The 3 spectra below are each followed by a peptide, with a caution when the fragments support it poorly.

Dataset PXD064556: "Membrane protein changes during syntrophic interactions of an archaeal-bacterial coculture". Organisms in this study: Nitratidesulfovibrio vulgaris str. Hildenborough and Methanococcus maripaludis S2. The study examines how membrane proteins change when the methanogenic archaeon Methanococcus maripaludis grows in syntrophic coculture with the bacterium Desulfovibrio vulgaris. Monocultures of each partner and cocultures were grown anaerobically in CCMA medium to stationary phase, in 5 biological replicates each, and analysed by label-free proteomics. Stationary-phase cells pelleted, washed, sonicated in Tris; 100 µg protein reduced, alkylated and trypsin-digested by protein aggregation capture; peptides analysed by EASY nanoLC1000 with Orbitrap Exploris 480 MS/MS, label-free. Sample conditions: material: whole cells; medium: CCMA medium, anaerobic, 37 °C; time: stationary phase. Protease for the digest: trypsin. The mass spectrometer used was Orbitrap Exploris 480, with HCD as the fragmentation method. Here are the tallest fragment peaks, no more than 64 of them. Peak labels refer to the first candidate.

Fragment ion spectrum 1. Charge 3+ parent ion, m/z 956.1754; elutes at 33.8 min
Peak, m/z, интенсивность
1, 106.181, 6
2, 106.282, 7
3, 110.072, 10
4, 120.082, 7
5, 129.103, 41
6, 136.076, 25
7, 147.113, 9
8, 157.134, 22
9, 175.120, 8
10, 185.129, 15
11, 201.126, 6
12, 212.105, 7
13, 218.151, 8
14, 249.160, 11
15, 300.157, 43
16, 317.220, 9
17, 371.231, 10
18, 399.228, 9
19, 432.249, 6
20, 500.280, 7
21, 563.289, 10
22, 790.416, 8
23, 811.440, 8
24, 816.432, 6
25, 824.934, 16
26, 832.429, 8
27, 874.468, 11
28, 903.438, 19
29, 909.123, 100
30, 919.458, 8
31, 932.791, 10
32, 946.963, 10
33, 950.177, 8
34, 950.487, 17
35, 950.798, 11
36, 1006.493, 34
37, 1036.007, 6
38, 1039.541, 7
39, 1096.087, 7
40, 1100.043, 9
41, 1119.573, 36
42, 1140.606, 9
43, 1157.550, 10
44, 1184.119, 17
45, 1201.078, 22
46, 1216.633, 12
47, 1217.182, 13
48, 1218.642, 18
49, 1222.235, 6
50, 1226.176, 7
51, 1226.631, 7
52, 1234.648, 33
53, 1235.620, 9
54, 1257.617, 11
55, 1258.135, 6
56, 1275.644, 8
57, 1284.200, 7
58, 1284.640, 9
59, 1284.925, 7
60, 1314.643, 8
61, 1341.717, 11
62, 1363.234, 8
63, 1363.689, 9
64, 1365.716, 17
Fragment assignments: 147.113 -> y1 +K, 218.151 -> y2 +A, 317.220 -> y3 +V, 432.249 -> y4 +D, 563.289 -> y5 +M, 790.416 -> y7 +NI, 919.458 -> y8 +E, 1006.493 -> y9 +S, 1119.573 -> y10 +I, 1218.642 -> y11 +V, 1365.716 -> y12 +F, 1140.606 -> y20++, 1184.119 -> y21++ +S, 1234.648 -> y22++ +T, 185.129 -> b2 +AL, 300.157 -> b3 +D, 399.228 -> b4 +V, 824.934 -> b15++, 874.468 -> b16++ +V, 1275.644 -> b23++, 129.103 -> y1-H2O, 201.126 -> y2-NH3, 157.134 -> a2, 371.231 -> a4, 950.177 -> parent-H2O+++, 950.487 -> parent-NH3+++, 120.082 -> F immonium
Top hit: ALDVTSNTLKDNTKFVISENIMDVAK, 50% / ALDVTSNTLKDNTKFVISENLMDVAK, 50%
Observed mass: 2865.504 Da

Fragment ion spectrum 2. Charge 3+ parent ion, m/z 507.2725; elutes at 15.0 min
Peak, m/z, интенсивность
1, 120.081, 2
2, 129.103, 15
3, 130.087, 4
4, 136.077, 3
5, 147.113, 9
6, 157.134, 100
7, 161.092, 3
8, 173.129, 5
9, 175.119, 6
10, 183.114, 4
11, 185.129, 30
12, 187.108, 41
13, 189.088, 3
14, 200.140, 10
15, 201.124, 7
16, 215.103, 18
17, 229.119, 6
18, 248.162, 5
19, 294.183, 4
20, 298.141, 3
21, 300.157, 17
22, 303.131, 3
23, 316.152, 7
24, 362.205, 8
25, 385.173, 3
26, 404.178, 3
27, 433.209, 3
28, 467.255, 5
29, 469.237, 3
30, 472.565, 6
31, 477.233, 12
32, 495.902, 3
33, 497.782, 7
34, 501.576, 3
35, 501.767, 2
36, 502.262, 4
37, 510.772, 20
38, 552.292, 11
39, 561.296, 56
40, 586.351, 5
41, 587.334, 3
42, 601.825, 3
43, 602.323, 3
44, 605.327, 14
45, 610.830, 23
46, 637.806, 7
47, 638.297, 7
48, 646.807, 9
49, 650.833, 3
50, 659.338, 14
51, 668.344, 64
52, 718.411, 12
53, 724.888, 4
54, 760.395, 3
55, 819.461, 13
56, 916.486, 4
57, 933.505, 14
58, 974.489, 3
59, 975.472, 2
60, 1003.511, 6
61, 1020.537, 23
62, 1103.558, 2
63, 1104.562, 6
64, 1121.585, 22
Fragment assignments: 147.113 -> y1 +K, 248.162 -> y2 +T, 362.205 -> y3 +N, 477.233 -> y4 +D, 605.327 -> y5 +K, 718.411 -> y6 +L, 819.461 -> y7 +T, 933.505 -> y8 +N, 467.255 -> y8++, 1020.537 -> y9 +S, 510.772 -> y9++, 1121.585 -> y10 +T, 561.296 -> y10++, 610.830 -> y11++ +V, 668.344 -> y12++ +D, 724.888 -> y13++ +L, 185.129 -> b2 +AL, 300.157 -> b3 +D, 129.103 -> y1-H2O, 130.087 -> y1-NH3, 916.486 -> y8-NH3, 1003.511 -> y9-NH3, 501.767 -> y9-H2O++, 502.262 -> y9-NH3++, 1104.562 -> y10-NH3, 552.292 -> y10-H2O++, 601.825 -> y11-H2O++, 602.323 -> y11-NH3++, 659.338 -> y12-H2O++, 157.134 -> a2, 161.092 -> internal-TS-CO, 173.129 -> internal-VT-CO, 183.114 -> internal-VT-H2O, 187.108 -> internal-DV-CO, 189.088 -> internal-TS, 201.124 -> internal-VT, 215.103 -> internal-DV, 229.119 -> internal-LD, 298.141 -> internal-DVT-H2O, 303.131 -> internal-TSN, 316.152 -> internal-DVT, 404.178 -> internal-TSNT
Top hit: ALDVTSNTLKDNTK, 99%
Molecular formula: C63H110N18O25 | Calculated monoisotopic mass: 1518.7890 Da | Protein's organism: Methanococcus maripaludis | Observed mass: 1518.796 Da

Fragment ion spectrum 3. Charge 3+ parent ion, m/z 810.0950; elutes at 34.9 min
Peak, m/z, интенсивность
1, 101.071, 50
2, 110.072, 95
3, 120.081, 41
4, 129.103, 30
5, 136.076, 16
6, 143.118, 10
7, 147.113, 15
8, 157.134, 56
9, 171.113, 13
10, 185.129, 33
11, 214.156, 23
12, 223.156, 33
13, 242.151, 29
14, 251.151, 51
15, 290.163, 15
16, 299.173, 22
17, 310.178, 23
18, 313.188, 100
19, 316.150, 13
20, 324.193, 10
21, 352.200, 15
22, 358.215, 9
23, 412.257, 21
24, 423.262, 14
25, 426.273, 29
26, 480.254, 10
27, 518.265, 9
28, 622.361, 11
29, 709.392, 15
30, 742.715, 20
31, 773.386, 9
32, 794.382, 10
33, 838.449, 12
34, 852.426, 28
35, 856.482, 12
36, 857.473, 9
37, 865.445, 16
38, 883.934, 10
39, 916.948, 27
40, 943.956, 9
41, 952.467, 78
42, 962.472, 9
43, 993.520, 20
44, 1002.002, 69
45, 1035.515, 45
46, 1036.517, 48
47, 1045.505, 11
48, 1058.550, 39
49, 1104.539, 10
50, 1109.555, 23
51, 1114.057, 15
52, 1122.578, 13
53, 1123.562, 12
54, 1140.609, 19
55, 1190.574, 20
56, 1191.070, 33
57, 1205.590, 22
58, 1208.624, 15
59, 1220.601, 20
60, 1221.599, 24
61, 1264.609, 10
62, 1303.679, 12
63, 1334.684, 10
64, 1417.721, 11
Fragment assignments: 147.113 -> y1 +K, 310.178 -> y2 +Y, 423.262 -> y3 +L, 622.361 -> y5 +AQ, 865.445 -> y7 +NE, 1140.609 -> y9 +FK, 1303.679 -> y10 +Y, 1417.721 -> y11 +N, 773.386 -> y12++ +Q, 852.426 -> y14++ +SA, 916.948 -> y15++ +E, 952.467 -> y16++ +A, 1002.002 -> y17++ +V, 1058.550 -> y18++ +I, 1122.578 -> y19++ +Q, 185.129 -> b2 +AI, 313.188 -> b3 +Q, 426.273 -> b4 +I, 129.103 -> y1-H2O, 943.956 -> y16-NH3++, 1114.057 -> y19-NH3++, 157.134 -> a2, 143.118 -> internal-VA-CO, 171.113 -> internal-VA, 214.156 -> internal-IQ-CO, 242.151 -> internal-IQ, 412.257 -> internal-QIVA, 101.071 -> Q immonium, 120.081 -> F immonium, 136.076 -> Y immonium
Top hit: AIQIVAESAQNYFKNEAQLYK, 99%
Molecular formula: C110H170N28O34 | Calculated monoisotopic mass: 2427.2434 Da | Protein's organism: Methanococcus maripaludis | Observed mass: 2427.263 Da